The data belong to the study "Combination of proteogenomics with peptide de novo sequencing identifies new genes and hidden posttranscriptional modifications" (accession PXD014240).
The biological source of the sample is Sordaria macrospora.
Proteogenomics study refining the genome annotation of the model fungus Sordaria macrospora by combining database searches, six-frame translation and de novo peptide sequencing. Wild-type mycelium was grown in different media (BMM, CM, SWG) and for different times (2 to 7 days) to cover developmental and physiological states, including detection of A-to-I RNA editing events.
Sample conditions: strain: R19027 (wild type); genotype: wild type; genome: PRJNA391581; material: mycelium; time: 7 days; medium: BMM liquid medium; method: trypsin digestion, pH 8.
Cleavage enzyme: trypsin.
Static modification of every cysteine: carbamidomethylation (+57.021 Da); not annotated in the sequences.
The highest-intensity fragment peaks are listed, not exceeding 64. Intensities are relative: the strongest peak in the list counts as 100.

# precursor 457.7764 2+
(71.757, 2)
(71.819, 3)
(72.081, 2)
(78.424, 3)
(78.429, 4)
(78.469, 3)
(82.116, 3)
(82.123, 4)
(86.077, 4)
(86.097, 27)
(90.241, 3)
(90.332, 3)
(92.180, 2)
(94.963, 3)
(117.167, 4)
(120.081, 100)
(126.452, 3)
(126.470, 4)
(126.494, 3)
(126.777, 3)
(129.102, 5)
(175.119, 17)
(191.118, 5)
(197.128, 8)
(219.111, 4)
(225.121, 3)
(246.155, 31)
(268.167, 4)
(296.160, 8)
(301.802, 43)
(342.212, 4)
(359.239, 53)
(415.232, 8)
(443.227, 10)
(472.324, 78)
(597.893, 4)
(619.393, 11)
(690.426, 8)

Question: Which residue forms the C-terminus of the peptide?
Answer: Arginine [R].

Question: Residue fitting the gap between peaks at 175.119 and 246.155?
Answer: For a gap of 71.036, the match is alanine (A), with residue mass 71.037.

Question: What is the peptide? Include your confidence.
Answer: [Gln->pyro-Glu]-QLAFLIAR
ID confidence: confident, 99%

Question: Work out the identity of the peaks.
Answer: 86.097 is Imm-L/I; 120.081 is Imm-F; 175.119 is y1; 191.118 is int(AF-CO); 197.128 is a2; 219.111 is int(AF); 225.121 is b2; 246.155 is y2; 268.167 is a3; 296.160 is b3; 342.212 is y3-NH3; 359.239 is y3; 415.232 is a4; 443.227 is b4; 472.324 is y4; 619.393 is y5; 690.426 is y6